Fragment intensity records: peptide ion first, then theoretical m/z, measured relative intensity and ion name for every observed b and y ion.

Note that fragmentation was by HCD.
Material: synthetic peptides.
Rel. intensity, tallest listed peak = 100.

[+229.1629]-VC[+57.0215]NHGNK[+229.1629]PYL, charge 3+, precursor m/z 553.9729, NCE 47
	132.102:3 y1
	295.165:26 y2
	329.239:71 b1
	370.689:33 b4^2
	392.218:8 y3
	399.200:27 b5^2
	456.221:12 b6^2
	489.269:79 b2
	603.312:100 b3
	740.371:5 b4
	749.476:7 y4
	797.393:5 b5
	911.435:8 b6
	920.540:4 y6

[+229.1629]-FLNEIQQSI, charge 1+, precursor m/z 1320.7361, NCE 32
	219.134:1 y2
	347.193:1 y3
	377.239:30 b1
	490.323:23 b2
	604.366:27 b3
	733.408:100 b4
	846.492:55 b5
	974.551:42 b6
	1102.609:20 b7
	1189.641:9 b8

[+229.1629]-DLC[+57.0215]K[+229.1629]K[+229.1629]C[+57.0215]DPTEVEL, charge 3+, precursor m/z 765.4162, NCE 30
	132.102:6 y1
	261.145:3 y2
	345.197:16 b1
	666.917:3 b5^2
	687.356:16 y6
	804.446:100 b7^2
	903.496:3 b9^2
	968.018:23 b10^2
	975.526:3 y12^2
	1017.552:10 b11^2
	1082.073:6 b12^2

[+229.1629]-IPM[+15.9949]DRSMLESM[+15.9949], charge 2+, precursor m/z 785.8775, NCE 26
	166.053:5 y1
	253.085:9 y2
	343.254:100 b1
	382.128:2 y3
	538.775:3 b7^2
	595.317:3 b8^2
	614.754:8 y10^2
	659.838:22 b9^2
	702.369:9 b4
	703.354:18 b10^2
	869.386:10 y7
	1228.501:82 y10
	1318.670:3 b9

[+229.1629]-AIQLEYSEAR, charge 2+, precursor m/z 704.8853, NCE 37
	175.119:66 y1
	246.156:100 y2
	301.207:84 b1
	375.199:4 y3
	414.291:45 b2
	462.231:8 y4
	542.350:73 b3
	625.294:39 y5
	655.434:39 b4
	754.337:16 y6
	784.477:84 b5
	867.421:23 y7
	947.540:22 b6
	995.479:33 y8
	1034.572:18 b7
	1108.563:34 y9
	1163.615:19 b8

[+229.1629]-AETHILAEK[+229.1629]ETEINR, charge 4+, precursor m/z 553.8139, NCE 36
	175.119:8 y1
	289.162:1 y2
	301.207:2 b1
	334.682:55 b4^2
	391.224:13 b5^2
	402.246:8 y3
	430.250:13 b2
	447.766:4 b6^2
	483.285:2 b7^2
	484.626:2 b9^3
	527.640:1 b10^3
	531.298:39 b3
	559.822:9 y7^2
	561.322:2 b11^3
	595.002:1 y13^3
	604.337:1 b12^3
	624.343:16 y8^2
	632.336:4 y5
	659.862:55 y9^2
	668.357:35 b4
	716.404:100 y10^2
	761.379:3 y6
	772.946:30 y11^2
	781.441:2 b5

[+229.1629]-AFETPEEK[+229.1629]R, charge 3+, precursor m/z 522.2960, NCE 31
	175.119:22 y1
	266.692:91 y2^2
	301.207:12 b1
	331.213:40 y3^2
	444.261:14 y5^2
	448.276:10 b2
	494.785:100 y6^2
	559.306:6 y7^2
	577.318:61 b3
	632.840:26 y8^2
	678.366:34 b4
	695.885:47 b8^2
	887.515:7 y5
	904.461:15 b6
	1033.504:24 b7

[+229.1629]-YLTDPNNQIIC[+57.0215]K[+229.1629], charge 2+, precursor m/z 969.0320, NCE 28
	376.276:11 y1
	393.234:17 b1
	506.318:16 b2
	536.306:20 y2
	607.365:10 b3
	608.339:3 y8^2
	649.390:14 y3
	722.392:100 b4
	762.474:6 y4
	772.919:2 y11^2
	890.533:3 y5
	933.488:3 b6
	1004.576:3 y6
	1047.531:2 b7
	1175.589:3 b8
	1215.672:45 y8
	1288.673:4 b9
	1330.699:3 y9
	1401.758:3 b10
	1431.746:4 y10
	1544.830:2 y11

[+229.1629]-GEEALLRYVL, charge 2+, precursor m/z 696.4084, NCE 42
	132.102:5 y1
	231.170:17 y2
	287.192:16 b1
	416.234:26 b2
	499.795:46 b7^2
	545.277:42 b3
	550.335:13 y4
	581.327:12 b8^2
	616.314:100 b4
	630.861:6 b9^2
	663.419:7 y5
	729.398:100 b5
	776.503:3 y6
	842.482:27 b6
	847.540:16 y7
	976.583:15 y8

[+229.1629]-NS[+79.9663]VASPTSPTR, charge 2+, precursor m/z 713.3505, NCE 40
	175.119:92 y1
	276.167:5 y2
	344.213:100 b1
	373.219:41 y3
	460.251:24 y4
	511.211:12 b2
	561.299:5 y5
	658.352:66 y6
	681.317:13 b4
	745.384:32 y7
	768.349:4 b5
	816.421:49 y8
	915.489:35 y9

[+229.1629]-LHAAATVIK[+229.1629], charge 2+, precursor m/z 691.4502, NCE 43
	311.697:4 b4^2
	343.254:100 b1
	347.216:3 b5^2
	376.276:78 y1
	480.313:71 b2
	489.360:49 y2
	520.327:2 y8^2
	551.350:45 b3
	588.428:18 y3
	622.387:34 b4
	689.476:20 y4
	693.424:23 b5
	760.513:18 y5
	794.472:14 b6
	831.550:23 y6
	893.541:6 b7
	902.587:15 y7
	1006.625:3 b8
	1039.646:8 y8